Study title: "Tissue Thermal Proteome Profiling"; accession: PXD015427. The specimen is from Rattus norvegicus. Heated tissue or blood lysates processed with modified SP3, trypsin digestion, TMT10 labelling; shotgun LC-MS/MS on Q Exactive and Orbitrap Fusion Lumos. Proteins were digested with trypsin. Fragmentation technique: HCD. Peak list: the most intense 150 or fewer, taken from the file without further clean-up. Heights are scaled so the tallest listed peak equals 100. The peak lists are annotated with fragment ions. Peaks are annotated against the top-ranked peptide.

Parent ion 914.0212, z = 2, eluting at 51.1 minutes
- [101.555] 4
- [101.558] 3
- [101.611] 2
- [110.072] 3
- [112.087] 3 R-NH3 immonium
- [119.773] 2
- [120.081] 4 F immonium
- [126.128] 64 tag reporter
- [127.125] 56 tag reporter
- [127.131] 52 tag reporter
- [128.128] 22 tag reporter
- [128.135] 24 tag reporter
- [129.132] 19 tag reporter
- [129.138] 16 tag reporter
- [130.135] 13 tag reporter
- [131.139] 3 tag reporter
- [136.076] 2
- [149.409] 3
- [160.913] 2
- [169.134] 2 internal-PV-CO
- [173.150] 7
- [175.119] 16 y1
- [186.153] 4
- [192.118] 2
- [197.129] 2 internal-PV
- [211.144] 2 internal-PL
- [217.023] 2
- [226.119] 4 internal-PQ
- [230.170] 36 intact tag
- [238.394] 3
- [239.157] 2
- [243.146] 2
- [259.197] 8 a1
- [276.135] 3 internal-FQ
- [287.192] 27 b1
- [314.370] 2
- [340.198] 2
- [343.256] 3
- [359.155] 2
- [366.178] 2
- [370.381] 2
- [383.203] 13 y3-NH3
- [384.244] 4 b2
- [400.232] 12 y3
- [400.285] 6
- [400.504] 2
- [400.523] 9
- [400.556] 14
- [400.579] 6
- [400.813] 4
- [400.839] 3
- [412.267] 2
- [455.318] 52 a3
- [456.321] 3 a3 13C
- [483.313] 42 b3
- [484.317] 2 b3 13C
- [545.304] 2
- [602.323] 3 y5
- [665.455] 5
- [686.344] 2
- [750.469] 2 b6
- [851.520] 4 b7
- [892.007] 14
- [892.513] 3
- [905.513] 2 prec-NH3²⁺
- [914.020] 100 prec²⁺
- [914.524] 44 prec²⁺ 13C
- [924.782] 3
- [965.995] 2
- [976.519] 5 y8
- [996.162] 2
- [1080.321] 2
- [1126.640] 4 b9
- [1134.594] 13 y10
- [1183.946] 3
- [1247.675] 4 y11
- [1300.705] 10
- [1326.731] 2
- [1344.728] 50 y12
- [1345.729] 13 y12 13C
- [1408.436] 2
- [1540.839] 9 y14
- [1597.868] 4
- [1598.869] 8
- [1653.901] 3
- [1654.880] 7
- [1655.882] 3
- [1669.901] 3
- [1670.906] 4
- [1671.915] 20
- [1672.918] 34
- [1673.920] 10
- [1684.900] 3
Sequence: (+229.16)-GPVPLGTFQVTTPQR
Est. probability: 0.99
PTMs: a TMT 6/10/11-plex tag on the N-terminus
Molecular formula: C80[13C]4H136N21[15N]O23
Precursor error: +1.4 ppm
Bonds covered: 11 of 14
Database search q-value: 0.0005
Observed mass: 1826.028 Da
Stretches of unproven order: F8-Q9, P13-Q14